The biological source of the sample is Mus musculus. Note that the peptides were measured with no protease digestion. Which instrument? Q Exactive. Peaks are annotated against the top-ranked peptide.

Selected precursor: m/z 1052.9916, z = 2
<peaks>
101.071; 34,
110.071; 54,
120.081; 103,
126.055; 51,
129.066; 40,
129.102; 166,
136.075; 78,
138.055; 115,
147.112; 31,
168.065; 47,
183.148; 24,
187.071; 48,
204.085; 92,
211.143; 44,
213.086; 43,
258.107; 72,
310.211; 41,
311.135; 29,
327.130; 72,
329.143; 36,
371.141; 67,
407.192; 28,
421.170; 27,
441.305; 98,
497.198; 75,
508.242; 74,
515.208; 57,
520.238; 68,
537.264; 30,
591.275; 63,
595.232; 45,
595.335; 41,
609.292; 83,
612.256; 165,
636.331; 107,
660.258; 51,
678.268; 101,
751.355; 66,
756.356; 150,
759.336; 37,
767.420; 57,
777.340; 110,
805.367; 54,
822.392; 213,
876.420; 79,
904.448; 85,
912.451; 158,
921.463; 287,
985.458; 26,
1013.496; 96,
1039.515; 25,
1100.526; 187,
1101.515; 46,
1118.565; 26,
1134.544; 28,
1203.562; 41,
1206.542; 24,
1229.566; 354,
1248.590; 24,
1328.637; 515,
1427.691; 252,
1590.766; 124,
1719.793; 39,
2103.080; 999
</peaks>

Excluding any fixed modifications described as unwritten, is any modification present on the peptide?
None.

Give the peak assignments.
y1 147.11, y3 407.19, y4 508.24, y5 609.29, y6 756.36, y8 912.45, y9 1013.50, y10 1100.53, y11 1229.57, y12 1328.64, y13 1427.69, y14 1590.77, y15 1719.79, b2 187.07, b3 258.11, b6 515.21, b7 678.27, b8 777.34, y1-H2O 129.10, y5-H2O 591.28, b6-H2O 497.20, b7-H2O 660.26, b8-H2O 759.34, int. AG-CO 101.07, int. AG 129.07, int. EAGA 329.14, int. GAEY 421.17, imm F 120.08, imm Y 136.08

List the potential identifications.
GEAGAEYVVESTGVFTTMEK (prob. 98%)

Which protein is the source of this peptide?
Glyceraldehyde-3-phosphate dehydrogenase (Gapdh, P16858), residues 86 to 105 (not unique: other genes encoding it, 2).

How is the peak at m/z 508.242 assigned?
That peak, m/z 508.242, is y4: the last 4 residues (TMEK), charge 1+.

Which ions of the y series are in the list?
y1, y3, y4, y5, y6, y8, y9, y10, y11, y12, y13, y14 and y15.

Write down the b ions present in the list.
b2, b3, b6, b7 and b8.